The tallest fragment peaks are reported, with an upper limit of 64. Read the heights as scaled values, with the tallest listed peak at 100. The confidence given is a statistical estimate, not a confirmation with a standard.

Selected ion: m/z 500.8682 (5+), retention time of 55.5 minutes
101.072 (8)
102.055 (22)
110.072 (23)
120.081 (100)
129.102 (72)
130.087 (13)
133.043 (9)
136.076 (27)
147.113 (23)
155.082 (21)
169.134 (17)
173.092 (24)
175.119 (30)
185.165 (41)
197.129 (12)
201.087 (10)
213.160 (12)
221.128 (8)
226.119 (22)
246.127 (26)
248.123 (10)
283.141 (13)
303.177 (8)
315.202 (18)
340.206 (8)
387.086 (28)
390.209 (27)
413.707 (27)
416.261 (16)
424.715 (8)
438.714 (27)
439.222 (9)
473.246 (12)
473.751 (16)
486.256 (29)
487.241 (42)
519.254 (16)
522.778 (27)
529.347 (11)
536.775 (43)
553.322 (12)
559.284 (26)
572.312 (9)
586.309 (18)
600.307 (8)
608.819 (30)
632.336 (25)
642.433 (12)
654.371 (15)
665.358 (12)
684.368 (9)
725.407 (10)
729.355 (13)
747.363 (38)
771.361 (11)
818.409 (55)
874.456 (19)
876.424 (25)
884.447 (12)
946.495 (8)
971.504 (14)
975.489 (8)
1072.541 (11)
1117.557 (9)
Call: VKDRDDFPVVLVGNKADLESQR
Match confidence: 0.99
Elemental formula: C108H178N32O36 | Intensity explained: 50% | Backbone bonds with an ion: 14 of 21 | Protein: Ras-related protein R-Ras (RRAS, P10301)
Marked peaks: 101.072 [imm Q] | 102.055 [imm E] | 120.081 [imm F] | 169.134 [PV-28 internal] | 175.119 [y1] | 185.165 [VL-28 internal] | 197.129 [PV internal] | 213.160 [VL internal] | 303.177 [y2] | 315.202 [a3] | 390.209 [y3] | 438.714 [b7^2] | 473.751 [y8^2] | 487.241 [b8^2] | 519.254 [y4] | 536.775 [b9^2] | 559.284 [y10^2] | 586.309 [b10^2] | 600.307 [y11-17^2] | 608.819 [y11^2] | 632.336 [y5] | 665.358 [y12^2] | 729.355 [b6] | 747.363 [y6] | 876.424 [b7] | 946.495 [y8] | 1072.541 [b9] | 1117.557 [y10]

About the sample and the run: The sample was sourced from Homo sapiens. Sample conditions: material: colon tissue; method: LC-MS/MS, Q Exactive HF. enzyme=trypsin. Fragmentation | HCD.